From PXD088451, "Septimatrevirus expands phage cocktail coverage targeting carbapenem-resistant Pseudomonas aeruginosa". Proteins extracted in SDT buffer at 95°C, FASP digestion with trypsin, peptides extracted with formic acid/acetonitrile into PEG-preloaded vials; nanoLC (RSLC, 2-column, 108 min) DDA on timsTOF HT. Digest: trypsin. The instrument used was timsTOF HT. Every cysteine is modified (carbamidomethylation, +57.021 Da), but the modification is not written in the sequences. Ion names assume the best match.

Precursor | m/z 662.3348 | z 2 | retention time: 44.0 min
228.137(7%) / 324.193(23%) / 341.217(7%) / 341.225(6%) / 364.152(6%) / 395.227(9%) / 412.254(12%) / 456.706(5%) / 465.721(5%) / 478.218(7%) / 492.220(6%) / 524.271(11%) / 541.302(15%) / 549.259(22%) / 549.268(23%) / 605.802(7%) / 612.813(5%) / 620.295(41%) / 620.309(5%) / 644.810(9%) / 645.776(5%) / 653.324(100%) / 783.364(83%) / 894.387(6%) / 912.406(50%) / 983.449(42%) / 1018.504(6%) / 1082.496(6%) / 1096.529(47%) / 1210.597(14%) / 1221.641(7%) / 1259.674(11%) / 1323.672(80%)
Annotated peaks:
478.218  y(4)
549.259  y(5) +A
620.295  y(6) +A
783.364  y(7) +Y
912.406  y(8) +E
456.706  y(8)(2+)
983.449  y(9) +A
492.220  y(9)(2+)
1096.529  y(10) +L
228.137  b(2) +QV
341.217  b(3) +L
412.254  b(4) +A
541.302  b(5) +E
894.387  y(8)-18
324.193  b(3)-17
395.227  b(4)-17
524.271  b(5)-17
653.324  precursor-18(2+)
364.152  int(AEY)
Hits: {"QVLAEYAASESR": "very strong"}
Mods: none
Intensity explained: 73%
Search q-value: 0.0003